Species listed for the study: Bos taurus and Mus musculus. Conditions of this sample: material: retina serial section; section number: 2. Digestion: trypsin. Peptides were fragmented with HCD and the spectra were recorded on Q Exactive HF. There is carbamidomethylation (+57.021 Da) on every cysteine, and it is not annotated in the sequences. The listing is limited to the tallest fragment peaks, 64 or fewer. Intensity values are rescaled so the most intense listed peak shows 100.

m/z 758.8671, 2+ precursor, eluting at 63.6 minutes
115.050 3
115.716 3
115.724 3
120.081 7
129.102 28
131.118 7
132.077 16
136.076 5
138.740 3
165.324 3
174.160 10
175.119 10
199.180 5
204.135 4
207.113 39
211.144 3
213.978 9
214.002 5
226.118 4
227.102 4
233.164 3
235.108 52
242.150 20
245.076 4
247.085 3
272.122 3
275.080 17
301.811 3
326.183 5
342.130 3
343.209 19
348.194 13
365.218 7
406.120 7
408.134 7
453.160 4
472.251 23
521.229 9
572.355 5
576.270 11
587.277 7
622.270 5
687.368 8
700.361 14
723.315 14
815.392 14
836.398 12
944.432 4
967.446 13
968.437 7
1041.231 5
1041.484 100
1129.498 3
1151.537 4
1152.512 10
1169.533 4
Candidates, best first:
  SFLQPEDLDEPAR (confidence 0.99)
Modifications: none
Chemical formula: C66H101N17O24
Calculated monoisotopic mass: 1515.7205 Da
Error: -0.6 ppm
Bond coverage: 10 of 12
Protein: Nucleoredoxin-like protein 1 (Nxnl1, Q8VC33)
Taxon: Mus musculus
Observed mass: 1515.720 Da
Order not shown by the fragments: S1-F2, P11-A12
Assignments: y9+ (1041.48) | b2+ (235.11) | a2+ (207.11) | y4+ (472.25) | internal LQ (242.15) | y3+ (343.21) | y6+ (700.36) | y7+ (815.39) | b3+ (348.19) | y10-H2O++ (576.27) | y10-NH3+ (1152.51) | y1+ (175.12) | y5+ (587.28) | imm F (120.08) | y3-NH3+ (326.18) | internal PE (227.10) | y8+ (944.43) | y10+ (1169.53) | internal QP (226.12) | y10-H2O+ (1151.54) | internal ED (245.08) | internal PED (342.13)